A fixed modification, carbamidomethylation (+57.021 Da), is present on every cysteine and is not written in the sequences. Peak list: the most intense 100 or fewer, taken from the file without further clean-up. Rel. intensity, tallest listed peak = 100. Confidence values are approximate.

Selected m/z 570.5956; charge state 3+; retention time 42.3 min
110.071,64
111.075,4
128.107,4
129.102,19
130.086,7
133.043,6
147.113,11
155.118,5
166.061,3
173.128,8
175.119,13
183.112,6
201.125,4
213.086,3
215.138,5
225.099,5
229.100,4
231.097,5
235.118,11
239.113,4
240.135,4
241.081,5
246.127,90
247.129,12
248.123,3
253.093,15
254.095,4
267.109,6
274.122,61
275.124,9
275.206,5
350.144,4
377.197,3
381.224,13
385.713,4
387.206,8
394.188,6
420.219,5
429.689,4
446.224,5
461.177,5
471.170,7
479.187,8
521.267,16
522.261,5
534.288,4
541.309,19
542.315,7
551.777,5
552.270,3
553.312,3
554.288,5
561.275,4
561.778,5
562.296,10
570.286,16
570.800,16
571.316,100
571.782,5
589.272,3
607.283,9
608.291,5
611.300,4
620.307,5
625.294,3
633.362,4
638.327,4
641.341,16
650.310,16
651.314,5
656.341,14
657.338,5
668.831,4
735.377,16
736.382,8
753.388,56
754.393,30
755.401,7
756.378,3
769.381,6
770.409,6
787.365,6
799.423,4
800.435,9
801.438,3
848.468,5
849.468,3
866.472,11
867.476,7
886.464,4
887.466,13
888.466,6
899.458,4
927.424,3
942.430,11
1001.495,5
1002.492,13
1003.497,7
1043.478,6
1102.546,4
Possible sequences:
1. EEDPHTTLHETASSR, probability 0.99
Chemical formula: C69H108N22O29 | Monoisotopic mass: 1708.7653 Da | Backbone bonds with an ion: 9 of 14 | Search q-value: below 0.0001 | Order not fixed by the main ion series: E1-D3, T7-L8, A12-S14
Peak assignments: H immonium = 110.071, y5 = 521.267, y6 = 650.310, y1 = 175.119, int EDPH = 479.187, b4 = 471.170, y7²⁺ = 394.188, y7 = 787.365, y6+i = 651.314, y12³⁺ = 446.224, y9 = 1001.495, b2-H2O = 241.081, a2 = 231.097, y11²⁺ = 620.307, y4 = 420.219, y10²⁺ = 551.777, int DPH = 350.144, y10 = 1102.546, y11-H2O²⁺ = 611.300, H immonium+i = 111.075, y12²⁺ = 668.831

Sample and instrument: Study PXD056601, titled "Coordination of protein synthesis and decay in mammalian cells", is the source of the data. The material is from Mus musculus. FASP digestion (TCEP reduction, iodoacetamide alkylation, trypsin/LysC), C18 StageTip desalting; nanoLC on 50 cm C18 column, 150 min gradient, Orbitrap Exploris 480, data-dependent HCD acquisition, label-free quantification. The peptides result from digestion with trypsin. The mass spectrometer used was Orbitrap Exploris 480, with HCD as the fragmentation method.